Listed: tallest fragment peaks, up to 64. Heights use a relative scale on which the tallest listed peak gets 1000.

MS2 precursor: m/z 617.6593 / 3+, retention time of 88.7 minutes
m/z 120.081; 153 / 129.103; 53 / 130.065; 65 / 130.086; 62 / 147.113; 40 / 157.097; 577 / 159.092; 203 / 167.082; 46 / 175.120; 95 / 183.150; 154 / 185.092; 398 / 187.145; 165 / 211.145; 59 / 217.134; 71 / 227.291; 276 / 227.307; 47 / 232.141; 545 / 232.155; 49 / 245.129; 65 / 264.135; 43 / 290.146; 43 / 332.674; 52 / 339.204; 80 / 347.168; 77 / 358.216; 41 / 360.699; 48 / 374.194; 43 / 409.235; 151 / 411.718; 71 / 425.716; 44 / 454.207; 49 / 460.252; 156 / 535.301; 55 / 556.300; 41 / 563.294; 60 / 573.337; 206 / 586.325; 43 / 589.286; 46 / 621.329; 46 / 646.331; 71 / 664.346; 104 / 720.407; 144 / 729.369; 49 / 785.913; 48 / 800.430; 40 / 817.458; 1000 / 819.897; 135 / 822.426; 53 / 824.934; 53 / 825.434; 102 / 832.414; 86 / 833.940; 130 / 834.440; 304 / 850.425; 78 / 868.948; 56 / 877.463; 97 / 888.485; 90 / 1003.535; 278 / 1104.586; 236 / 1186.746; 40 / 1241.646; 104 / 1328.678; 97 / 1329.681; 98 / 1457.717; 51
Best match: PSPIQSHTWPFLLDGR
Conf.: very strong
Mods: none
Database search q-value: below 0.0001
Observed mass: 1849.956 Da
Ions assigned: 120.081 (immonium F); 157.097 (a2); 159.092 (immonium W); 167.082 (b2-H2O); 175.120 (y1); 183.150 (int. PI-CO); 185.092 (b2); 211.145 (int. PI); 217.134 (int. PF-CO); 232.141 (y2); 245.129 (int. PF); 264.135 (b3-H2O); 339.204 (int. PIQ); 347.168 (y3); 358.216 (int. PFL); 374.194 (b7++); 409.235 (y7++); 454.207 (int. QSHT); 460.252 (y4); 556.300 (y14+++); 563.294 (int. PIQSH); 573.337 (y5); 586.325 (int. PFLLD); 621.329 (y10++); 664.346 (int. PIQSHT); 720.407 (y6); 729.369 (b7-H2O); 800.430 (y7-NH3); 817.458 (y7); 824.934 (y14-H2O++); 825.434 (y14-NH3++); 833.940 (y14++); 868.948 (y15-NH3++); 877.463 (y15++); 1003.535 (y8); 1104.586 (y9); 1241.646 (y10); 1328.678 (y11); 1329.681 (y11 iso1)

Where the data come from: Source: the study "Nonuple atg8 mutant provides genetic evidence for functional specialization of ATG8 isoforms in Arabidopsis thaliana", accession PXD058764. Species of origin: Arabidopsis thaliana. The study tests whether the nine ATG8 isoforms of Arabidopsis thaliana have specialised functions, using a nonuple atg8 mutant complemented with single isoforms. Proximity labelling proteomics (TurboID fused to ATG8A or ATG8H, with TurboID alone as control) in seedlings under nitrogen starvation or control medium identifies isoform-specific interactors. Recorded for this sample: strain: Col-0; material: seedlings, 7-day-old; extract: streptavidin pull-down of biotinylated proteins, on-bead trypsin digest. The protein sample was treated with trypsin for digestion. The mass spectrometer used was Orbitrap Exploris 480, with HCD as the fragmentation method.